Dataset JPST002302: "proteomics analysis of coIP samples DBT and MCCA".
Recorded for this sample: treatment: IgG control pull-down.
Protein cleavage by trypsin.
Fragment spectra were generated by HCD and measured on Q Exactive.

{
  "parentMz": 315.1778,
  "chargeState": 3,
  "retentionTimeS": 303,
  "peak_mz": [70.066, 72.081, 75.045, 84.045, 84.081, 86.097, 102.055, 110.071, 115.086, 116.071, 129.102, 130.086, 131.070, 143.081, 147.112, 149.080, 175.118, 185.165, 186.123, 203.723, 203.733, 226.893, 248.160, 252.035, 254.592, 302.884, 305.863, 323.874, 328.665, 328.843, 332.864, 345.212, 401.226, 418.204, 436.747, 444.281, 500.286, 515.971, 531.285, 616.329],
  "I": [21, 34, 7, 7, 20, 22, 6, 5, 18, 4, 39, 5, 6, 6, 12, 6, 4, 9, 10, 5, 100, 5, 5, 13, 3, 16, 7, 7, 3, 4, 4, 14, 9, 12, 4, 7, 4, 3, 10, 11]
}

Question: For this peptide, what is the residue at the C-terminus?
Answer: K, that is, lysine.

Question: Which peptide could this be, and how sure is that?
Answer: AAGKGDVPTK
Confidence: near certain

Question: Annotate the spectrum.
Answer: 129.10 [y1-H2O], 72.08 [immonium V], 70.07 [immonium P], 84.08 [immonium K-NH3], 115.09 [a2], 345.21 [y3], 147.11 [y1], 616.33 [y6], 401.23 [y8²⁺], 444.28 [y4], 143.08 [b2], 248.16 [y2], 130.09 [y1-NH3], 116.07 [y2-NH3²⁺], 436.75 [y9²⁺]

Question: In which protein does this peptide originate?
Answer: Large ribosomal subunit protein eL8 (Rpl7a, P12970), residues 122 to 131; the same sequence is also encoded elsewhere (other genes: 1).

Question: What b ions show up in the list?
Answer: b2.

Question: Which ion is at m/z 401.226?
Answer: m/z 401.226 corresponds to y8²⁺, i.e. the last 8 residues (GKGDVPTK), charge 2+.